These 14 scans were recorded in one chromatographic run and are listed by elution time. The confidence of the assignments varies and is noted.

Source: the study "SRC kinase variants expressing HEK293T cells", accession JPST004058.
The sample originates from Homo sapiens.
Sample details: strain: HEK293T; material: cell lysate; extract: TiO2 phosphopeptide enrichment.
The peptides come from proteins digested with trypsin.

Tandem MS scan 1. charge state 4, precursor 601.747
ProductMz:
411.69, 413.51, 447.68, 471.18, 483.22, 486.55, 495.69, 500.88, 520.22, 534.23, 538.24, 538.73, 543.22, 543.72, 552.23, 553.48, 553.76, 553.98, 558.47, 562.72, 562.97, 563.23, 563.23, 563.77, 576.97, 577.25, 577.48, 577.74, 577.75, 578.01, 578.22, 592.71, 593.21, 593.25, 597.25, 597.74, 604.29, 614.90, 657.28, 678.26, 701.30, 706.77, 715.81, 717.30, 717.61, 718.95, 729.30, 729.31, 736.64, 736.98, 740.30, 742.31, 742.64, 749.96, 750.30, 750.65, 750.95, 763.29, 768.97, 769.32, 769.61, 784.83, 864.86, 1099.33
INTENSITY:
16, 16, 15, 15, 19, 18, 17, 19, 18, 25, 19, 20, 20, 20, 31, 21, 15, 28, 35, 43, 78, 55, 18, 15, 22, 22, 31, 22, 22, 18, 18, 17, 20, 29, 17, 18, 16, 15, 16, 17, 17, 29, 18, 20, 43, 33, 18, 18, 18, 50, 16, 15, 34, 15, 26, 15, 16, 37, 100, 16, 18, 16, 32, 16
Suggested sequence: VGPGNHGTEGSGGERHS[+79.9663]DTDSDR (60%); or VGPGNHGTEGS[+79.9663]GGERHSDTDSDR (15%); or VGPGNHGTEGSGGERHSDTDS[+79.9663]DR (10%)
Same sequence; the site is what is uncertain.
Precursor neutral mass: 2402.959 Da
Matched peaks under the best match: 593.25 (y5) | 471.18 (y12+++) | 614.90 (y17+++) | 717.61 (y20+++) | 749.96 (y21+++) | 562.72 (y21++++) | 768.97 (y22+++) | 657.28 (y12-H3PO4++) | 729.30 (y14-H3PO4++) | 577.25 (precursor-H3PO4++++) | 562.97 (y21++++ isotope) | 563.23 (y21++++ 2nd isotope) | 750.30 (y21+++ isotope)

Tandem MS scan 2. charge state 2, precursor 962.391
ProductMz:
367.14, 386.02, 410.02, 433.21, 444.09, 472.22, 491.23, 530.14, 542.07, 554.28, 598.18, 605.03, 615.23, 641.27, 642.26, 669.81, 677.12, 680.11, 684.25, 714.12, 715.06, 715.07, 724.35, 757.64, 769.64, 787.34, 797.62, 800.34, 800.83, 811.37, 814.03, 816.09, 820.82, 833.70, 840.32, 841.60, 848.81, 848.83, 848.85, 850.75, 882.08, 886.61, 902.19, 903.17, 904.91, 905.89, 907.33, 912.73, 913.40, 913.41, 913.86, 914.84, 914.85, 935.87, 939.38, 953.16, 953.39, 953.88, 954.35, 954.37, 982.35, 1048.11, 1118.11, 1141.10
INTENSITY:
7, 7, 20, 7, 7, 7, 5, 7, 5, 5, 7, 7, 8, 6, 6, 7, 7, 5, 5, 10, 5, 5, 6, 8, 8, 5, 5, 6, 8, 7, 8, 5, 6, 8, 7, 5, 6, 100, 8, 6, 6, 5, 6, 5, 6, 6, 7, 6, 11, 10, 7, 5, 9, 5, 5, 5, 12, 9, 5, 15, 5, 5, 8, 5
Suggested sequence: QVPGGGGGGGSGGGGGSGGGGS[+79.9663]GGGR (55%); or QVPGGGGGGGSGGGGGS[+79.9663]GGGGSGGGR (5%)
Same sequence; the site is what is uncertain.
Precursor neutral mass: 1922.767 Da
Matched peaks under the best match: 684.25 (y8) | 848.83 (y24++) | 724.35 (b10) | 811.37 (b11) | 472.22 (y6-H3PO4) | 787.34 (y11-H3PO4) | 982.35 (y13-NH3) | 840.32 (y24-NH3++) | 913.40 (precursor-H3PO4++) | 953.39 (precursor-H2O++) | 953.88 (precursor-NH3++)

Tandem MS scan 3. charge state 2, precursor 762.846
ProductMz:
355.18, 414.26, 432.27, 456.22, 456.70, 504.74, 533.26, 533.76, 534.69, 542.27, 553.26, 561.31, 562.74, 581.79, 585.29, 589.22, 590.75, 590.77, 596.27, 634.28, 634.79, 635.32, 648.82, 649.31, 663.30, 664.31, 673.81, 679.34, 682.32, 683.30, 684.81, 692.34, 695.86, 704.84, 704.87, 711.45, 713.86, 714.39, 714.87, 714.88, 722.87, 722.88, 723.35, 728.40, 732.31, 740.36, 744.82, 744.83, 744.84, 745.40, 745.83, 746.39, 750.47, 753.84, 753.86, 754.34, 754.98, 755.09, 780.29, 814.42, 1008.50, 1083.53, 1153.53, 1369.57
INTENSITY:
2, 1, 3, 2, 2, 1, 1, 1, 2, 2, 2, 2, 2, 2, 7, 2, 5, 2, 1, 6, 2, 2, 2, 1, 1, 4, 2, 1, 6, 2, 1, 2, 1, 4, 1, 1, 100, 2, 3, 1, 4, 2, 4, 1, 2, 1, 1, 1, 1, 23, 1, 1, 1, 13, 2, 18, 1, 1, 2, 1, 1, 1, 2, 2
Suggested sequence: ASVSGPNS[+79.9663]PSETRR (90%)
Molecular formula: C57H98N21O26P
Cleavages seen: 6 of 13
Precursor neutral mass: 1523.677 Da
Matched peaks: 432.27 (y3) | 561.31 (y4) | 745.40 (y6) | 456.70 (y7++) | 590.75 (y10++) | 634.28 (y11++) | 780.29 (b8) | 414.26 (y3-H2O) | 814.42 (y7-H3PO4) | 585.29 (y11-H3PO4++) | 596.27 (b7-NH3) | 682.32 (b8-H3PO4) | 713.86 (precursor-H3PO4++) | 753.84 (precursor-H2O++) | 754.34 (precursor-NH3++)

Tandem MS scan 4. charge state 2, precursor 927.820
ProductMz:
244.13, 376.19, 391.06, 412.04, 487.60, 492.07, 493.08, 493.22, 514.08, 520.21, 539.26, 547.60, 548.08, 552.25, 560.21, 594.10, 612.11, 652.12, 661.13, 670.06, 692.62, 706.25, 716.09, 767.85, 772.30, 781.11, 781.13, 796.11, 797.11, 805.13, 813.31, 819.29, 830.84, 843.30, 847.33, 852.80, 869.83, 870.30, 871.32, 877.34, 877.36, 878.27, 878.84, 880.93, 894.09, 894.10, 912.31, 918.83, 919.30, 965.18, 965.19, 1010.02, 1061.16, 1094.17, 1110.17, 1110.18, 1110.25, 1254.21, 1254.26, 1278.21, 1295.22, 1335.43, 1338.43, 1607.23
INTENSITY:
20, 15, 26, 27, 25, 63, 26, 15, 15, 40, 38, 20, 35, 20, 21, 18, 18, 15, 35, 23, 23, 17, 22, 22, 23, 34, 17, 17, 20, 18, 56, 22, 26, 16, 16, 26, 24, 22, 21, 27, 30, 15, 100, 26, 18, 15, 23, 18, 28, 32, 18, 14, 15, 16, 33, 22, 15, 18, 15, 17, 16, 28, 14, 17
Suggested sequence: NQGGYGGSS[+79.9663]SSSS[+79.9663]YGSGR (15%); or NQGGYGGSSS[+79.9663]SSS[+79.9663]YGSGR (10%); or NQGGYGGS[+79.9663]SSSSS[+79.9663]YGSGR (10%); or NQGGYGGSSSSS[+79.9663]SY[+79.9663]GSGR (5%)
Same sequence; the site is what is uncertain.
Precursor neutral mass: 1853.625 Da
Matched peaks under the best match: 376.19 (y4) | 539.26 (y5) | 706.25 (y6) | 1335.43 (y13) | 520.21 (b5) | 560.21 (b6-NH3) | 877.34 (b10-H3PO4) | 878.84 (precursor-H3PO4++) | 918.83 (precursor-H2O++) | 919.30 (precursor-NH3++)

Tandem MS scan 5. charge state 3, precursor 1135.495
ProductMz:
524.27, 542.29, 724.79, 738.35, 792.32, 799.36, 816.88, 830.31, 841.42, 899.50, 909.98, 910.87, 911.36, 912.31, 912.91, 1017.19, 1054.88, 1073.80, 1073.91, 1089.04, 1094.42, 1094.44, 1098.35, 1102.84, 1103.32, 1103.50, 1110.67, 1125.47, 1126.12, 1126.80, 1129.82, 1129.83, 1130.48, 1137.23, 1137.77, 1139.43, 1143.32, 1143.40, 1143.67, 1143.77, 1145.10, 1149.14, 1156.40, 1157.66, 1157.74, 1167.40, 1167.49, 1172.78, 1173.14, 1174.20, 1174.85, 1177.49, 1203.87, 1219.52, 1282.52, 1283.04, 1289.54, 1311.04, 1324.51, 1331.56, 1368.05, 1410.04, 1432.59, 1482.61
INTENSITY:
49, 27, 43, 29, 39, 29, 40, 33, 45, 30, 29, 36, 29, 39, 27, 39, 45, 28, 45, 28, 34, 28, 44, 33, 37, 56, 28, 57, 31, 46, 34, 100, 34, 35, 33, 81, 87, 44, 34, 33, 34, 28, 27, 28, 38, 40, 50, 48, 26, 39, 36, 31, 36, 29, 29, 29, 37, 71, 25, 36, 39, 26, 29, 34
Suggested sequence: NAVASVQNGPGGGPSSSSIGSASKSDES[+79.9663]STEETDK (20%); or NAVASVQNGPGGGPSSSSIGSASKSDESS[+79.9663]TEETDK (15%); or NAVASVQNGPGGGPSSSSIGSASKS[+79.9663]DESSTEETDK (5%)
Same sequence; the site is what is uncertain.
Precursor neutral mass: 3403.463 Da
Matched peaks under the best match: 1282.52 (y26++) | 1311.04 (y27++) | 1368.05 (y28++) | 542.29 (b6) | 841.42 (b9) | 792.32 (y7-NH3) | 524.27 (b6-H2O) | 1289.54 (b28-H2O++) | 1102.84 (precursor-H3PO4+++) | 1129.82 (precursor-NH3+++)

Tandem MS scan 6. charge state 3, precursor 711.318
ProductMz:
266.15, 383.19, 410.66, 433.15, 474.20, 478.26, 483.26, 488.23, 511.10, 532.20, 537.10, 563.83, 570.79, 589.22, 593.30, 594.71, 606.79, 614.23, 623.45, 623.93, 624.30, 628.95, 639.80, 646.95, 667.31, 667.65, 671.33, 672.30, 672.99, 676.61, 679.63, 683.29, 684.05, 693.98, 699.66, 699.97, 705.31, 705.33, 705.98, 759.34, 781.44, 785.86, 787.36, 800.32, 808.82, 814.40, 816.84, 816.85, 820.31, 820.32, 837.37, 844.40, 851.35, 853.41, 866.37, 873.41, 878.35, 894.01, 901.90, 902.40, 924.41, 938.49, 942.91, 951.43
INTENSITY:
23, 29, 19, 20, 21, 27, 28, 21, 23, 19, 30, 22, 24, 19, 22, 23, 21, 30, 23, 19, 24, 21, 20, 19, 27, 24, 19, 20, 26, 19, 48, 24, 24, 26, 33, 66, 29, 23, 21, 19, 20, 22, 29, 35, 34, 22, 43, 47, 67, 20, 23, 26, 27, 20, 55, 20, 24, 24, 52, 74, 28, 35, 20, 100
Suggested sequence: ETVAVKPTENNEEEFTS[+79.9663]K (60%); or ETVAVKPTENNEEEFT[+79.9663]SK (35%)
Same sequence; the site is what is uncertain.
Precursor neutral mass: 2130.932 Da
Matched peaks under the best match: 820.31 (y6) | 410.66 (y6++) | 532.20 (y8++) | 589.22 (y9++) | 816.84 (y13++) | 866.37 (y14++) | 901.90 (y15++) | 951.43 (y16++) | 478.26 (b9++) | 785.86 (b14++) | 593.30 (y5-H3PO4) | 942.91 (y16-NH3++) | 383.19 (b4-H2O) | 938.49 (b9-NH3) | 705.31 (precursor-H2O+++) | 902.40 (y15++ isotope)

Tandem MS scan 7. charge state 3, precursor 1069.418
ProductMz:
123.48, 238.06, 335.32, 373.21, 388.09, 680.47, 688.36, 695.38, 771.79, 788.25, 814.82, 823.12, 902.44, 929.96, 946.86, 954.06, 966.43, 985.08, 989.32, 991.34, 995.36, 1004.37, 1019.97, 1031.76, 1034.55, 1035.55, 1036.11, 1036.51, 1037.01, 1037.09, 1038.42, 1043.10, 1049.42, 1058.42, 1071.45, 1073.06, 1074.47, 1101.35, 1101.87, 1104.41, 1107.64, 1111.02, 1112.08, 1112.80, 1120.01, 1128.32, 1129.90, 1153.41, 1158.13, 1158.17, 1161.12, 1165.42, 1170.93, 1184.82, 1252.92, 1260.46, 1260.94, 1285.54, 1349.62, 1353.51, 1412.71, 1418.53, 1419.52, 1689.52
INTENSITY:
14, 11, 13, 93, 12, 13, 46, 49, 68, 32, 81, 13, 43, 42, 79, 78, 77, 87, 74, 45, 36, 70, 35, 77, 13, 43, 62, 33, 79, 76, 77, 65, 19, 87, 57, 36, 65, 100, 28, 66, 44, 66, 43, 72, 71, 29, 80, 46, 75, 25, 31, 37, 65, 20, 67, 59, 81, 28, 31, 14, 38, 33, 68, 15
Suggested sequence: unassigned
Precursor neutral mass: 3205.232 Da

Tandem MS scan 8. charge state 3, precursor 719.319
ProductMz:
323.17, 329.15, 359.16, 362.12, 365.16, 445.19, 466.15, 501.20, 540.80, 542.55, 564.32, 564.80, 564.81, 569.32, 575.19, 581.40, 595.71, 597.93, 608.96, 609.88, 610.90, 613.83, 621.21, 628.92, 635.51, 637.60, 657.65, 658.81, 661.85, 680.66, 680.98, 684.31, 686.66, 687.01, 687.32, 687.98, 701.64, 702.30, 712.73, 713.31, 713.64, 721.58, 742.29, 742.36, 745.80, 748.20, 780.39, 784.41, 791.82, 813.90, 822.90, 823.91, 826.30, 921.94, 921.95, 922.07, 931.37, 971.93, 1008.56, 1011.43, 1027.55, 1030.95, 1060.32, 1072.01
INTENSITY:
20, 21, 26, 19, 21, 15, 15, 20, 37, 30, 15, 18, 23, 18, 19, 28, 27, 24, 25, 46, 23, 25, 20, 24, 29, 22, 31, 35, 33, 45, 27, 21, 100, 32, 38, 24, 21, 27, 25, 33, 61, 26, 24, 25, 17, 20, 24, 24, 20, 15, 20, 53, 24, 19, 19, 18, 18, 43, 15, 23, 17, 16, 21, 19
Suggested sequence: SQSESSDEVTELDLS[+79.9663]HGKK (20%); or S[+79.9663]QSESSDEVTELDLSHGKK (15%); or SQS[+79.9663]ESSDEVTELDLSHGKK (10%); or SQSES[+79.9663]SDEVTELDLSHGKK (10%)
Same sequence; the site is what is uncertain.
Precursor neutral mass: 2154.935 Da
Matched peaks under the best match: 1008.56 (y9-H3PO4) | 813.90 (y15-H3PO4++) | 921.94 (y17-H3PO4++) | 931.37 (b9-H2O) | 686.66 (precursor-H3PO4+++) | 713.31 (precursor-H2O+++) | 713.64 (precursor-NH3+++)

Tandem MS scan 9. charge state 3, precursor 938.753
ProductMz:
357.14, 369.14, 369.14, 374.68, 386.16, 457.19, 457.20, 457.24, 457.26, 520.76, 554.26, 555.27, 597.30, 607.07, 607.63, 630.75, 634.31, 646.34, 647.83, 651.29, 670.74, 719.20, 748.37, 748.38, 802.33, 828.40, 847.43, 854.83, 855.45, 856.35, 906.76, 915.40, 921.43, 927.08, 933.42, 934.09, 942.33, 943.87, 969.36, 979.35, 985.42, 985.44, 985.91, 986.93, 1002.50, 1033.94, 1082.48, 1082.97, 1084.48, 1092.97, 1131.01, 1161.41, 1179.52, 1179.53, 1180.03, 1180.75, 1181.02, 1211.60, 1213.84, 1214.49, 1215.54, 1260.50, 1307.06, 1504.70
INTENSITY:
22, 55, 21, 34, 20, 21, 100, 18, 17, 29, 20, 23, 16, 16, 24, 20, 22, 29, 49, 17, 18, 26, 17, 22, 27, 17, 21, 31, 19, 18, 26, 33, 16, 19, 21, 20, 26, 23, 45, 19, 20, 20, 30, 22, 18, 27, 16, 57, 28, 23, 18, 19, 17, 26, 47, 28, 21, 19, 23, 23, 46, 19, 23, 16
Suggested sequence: QQEAPPPPPPATTQNYQDSY[+79.9663]SYVR (55%); or QQEAPPPPPPATTQNYQDSYSY[+79.9663]VR (25%)
Same sequence; the site is what is uncertain.
Precursor neutral mass: 2813.237 Da
Matched peaks under the best match: 969.36 (y7) | 1260.50 (y9) | 630.75 (y9++) | 802.33 (y12++) | 985.42 (y16++) | 1033.94 (y17++) | 1082.48 (y18++) | 1131.01 (y19++) | 1179.53 (y20++) | 386.16 (b3) | 457.20 (b4) | 554.26 (b5) | 748.37 (b7) | 1211.60 (b12) | 369.14 (b3-NH3) | 828.40 (b8-NH3) | 1180.03 (y20++ isotope)

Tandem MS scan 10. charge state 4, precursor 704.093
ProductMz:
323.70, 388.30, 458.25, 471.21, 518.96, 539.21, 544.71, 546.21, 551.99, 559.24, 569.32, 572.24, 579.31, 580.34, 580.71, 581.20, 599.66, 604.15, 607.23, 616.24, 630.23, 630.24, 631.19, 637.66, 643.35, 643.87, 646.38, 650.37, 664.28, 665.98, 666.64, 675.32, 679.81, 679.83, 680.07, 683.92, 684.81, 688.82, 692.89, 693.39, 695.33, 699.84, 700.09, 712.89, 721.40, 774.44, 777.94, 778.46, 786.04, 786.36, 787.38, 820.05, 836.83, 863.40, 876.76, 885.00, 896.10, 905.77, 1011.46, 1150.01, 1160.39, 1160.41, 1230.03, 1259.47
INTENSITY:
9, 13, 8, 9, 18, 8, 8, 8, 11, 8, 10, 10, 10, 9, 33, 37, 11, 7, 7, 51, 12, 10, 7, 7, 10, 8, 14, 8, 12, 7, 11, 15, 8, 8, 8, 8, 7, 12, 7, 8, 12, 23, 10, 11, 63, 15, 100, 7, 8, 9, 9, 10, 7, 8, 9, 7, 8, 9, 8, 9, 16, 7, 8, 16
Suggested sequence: VKETTY[+79.9663]Y[+79.9663]DVLGVKPNATQEELKK (95%)
Molecular formula: C119H195N29O45P2
Cleavages seen: 11 of 22
Precursor neutral mass: 2812.343 Da
Matched peaks: 388.30 (y3) | 646.38 (y5) | 323.70 (y5++) | 774.44 (y6) | 579.31 (y10++) | 643.35 (y11++) | 692.89 (y12++) | 721.40 (y13++) | 777.94 (y14++) | 518.96 (y14+++) | 551.99 (y15+++) | 885.00 (y16++) | 786.04 (y19+++) | 458.25 (b4) | 1160.39 (b8) | 580.71 (b8++) | 1259.47 (b9) | 630.23 (b9++) | 712.89 (y13-NH3++) | 1011.46 (b17-H2O++) | 699.84 (precursor-NH3++++) | 581.20 (b8++ isotope) | 700.09 (precursor-NH3++++ isotope)

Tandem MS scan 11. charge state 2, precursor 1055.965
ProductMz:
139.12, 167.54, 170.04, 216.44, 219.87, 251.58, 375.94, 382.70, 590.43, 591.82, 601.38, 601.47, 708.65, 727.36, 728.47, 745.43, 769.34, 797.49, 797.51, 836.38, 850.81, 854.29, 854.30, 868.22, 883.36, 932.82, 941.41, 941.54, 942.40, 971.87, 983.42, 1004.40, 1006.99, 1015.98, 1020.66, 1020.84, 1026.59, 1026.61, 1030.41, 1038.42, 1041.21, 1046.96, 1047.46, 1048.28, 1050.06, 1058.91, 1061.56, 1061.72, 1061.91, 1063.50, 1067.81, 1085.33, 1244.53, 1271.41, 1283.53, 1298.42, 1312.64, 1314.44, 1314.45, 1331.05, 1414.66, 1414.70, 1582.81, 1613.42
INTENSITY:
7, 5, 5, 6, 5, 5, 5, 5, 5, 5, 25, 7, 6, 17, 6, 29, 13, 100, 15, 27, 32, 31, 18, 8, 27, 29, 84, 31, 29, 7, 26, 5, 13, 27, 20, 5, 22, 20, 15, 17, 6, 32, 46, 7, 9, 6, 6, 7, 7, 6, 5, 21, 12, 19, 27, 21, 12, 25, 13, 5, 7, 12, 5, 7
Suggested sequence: TGAPQY[+79.9663]GSY[+79.9663]GTAPVNLNIK (45%); or TGAPQY[+79.9663]GS[+79.9663]YGTAPVNLNIK (10%); or TGAPQYGS[+79.9663]Y[+79.9663]GTAPVNLNIK (5%)
Same sequence; the site is what is uncertain.
Precursor neutral mass: 2109.915 Da
Matched peaks under the best match: 797.49 (y7) | 1026.59 (y10) | 941.41 (y16++) | 1085.33 (b9) | 1314.44 (b12) | 1006.99 (precursor-H3PO4++) | 1046.96 (precursor-H2O++) | 1047.46 (precursor-NH3++)

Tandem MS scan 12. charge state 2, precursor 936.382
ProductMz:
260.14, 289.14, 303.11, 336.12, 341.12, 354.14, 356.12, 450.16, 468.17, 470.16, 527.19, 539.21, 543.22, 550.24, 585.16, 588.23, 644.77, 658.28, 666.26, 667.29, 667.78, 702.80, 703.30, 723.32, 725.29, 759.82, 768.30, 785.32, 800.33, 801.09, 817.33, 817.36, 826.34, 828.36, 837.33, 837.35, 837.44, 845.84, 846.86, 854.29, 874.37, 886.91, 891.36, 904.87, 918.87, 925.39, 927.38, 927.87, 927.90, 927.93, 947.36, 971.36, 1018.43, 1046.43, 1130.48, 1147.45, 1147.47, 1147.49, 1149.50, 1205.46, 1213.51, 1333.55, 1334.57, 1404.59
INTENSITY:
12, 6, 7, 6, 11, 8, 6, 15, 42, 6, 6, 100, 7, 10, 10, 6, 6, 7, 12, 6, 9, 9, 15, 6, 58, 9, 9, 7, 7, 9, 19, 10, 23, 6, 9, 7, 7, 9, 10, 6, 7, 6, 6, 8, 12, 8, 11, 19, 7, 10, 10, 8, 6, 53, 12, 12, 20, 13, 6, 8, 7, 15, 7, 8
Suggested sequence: AKYPDY[+79.9663]EVTWANDGY (65%); or AKY[+79.9663]PDYEVTWANDGY (35%)
Same sequence; the site is what is uncertain.
Precursor neutral mass: 1870.749 Da
Matched peaks under the best match: 468.17 (y4) | 539.21 (y5) | 725.29 (y6) | 826.34 (y7) | 925.39 (y8) | 947.36 (b7) | 1046.43 (b8) | 1147.47 (b9) | 1333.55 (b10) | 667.29 (b10++) | 1404.59 (b11) | 702.80 (b11++) | 759.82 (b12++) | 817.33 (b13++) | 845.84 (b14++) | 336.12 (y3-H2O) | 450.16 (y4-H2O) | 658.28 (b10-H2O++) | 837.33 (b14-NH3++) | 1018.43 (a8) | 927.38 (precursor-H2O++) | 927.87 (precursor-NH3++) | 585.16 (int PDY[+79.9663]E) | 703.30 (b11++ isotope)

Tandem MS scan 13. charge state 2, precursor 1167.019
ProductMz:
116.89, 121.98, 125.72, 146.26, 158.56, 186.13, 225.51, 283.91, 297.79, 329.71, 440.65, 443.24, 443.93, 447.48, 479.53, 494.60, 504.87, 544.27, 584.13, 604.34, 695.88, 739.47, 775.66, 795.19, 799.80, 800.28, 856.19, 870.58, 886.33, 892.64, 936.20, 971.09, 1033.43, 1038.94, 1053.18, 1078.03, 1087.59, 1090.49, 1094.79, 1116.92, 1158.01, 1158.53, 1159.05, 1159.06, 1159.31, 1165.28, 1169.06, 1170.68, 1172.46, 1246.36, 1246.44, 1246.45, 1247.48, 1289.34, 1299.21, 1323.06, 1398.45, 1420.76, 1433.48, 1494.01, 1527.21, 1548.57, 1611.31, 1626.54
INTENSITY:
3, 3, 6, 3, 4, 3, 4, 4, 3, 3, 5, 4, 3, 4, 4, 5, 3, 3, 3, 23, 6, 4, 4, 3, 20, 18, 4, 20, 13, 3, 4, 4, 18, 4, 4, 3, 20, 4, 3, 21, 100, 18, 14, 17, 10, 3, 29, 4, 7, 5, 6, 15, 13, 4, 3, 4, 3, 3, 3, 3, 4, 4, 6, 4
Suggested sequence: EKPSY[+79.9663]DTETDPSEGLMNVLK (50%)
Precursor neutral mass: 2332.023 Da
Matched peaks: 604.34 (y5) | 1087.59 (y10) | 800.28 (b6) | 1246.45 (b10) | 799.80 (b14-H2O++) | 1158.01 (precursor-H2O++)

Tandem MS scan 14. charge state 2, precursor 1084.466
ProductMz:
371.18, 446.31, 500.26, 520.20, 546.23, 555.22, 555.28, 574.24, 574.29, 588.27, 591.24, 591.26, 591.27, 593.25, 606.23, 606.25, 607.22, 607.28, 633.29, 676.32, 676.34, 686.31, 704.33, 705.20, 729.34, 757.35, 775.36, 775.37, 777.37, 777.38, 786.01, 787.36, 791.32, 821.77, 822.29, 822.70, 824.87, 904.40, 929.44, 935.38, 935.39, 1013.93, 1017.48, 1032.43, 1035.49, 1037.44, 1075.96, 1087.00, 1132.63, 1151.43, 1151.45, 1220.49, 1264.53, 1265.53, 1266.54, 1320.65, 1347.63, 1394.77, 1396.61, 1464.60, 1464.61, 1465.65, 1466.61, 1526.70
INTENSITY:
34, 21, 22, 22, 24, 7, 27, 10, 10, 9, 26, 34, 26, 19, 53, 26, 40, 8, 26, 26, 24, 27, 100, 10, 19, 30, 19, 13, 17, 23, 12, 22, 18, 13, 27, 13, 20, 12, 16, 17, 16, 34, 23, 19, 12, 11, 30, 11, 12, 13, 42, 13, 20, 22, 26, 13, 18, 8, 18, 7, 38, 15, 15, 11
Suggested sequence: AAFDDAIAELDTLSEESY[+79.9663]K (98%)
Molecular formula: C91H139N20O39P
Cleavages seen: 9 of 18
Precursor neutral mass: 2166.917 Da
Matched peaks: 606.23 (y4) | 822.29 (y6) | 935.38 (y7) | 1151.45 (y9) | 1264.53 (y10) | 1464.61 (y12) | 824.87 (y14++) | 520.20 (b5) | 591.24 (b6) | 704.33 (b7) | 775.37 (b8) | 904.40 (b9) | 1017.48 (b10) | 686.31 (b7-H2O) | 757.35 (b8-H2O) | 676.32 (a7) | 1035.49 (precursor-H3PO4++) | 1075.96 (precursor-NH3++) | 1265.53 (y10 isotope) | 1266.54 (y10 2nd isotope)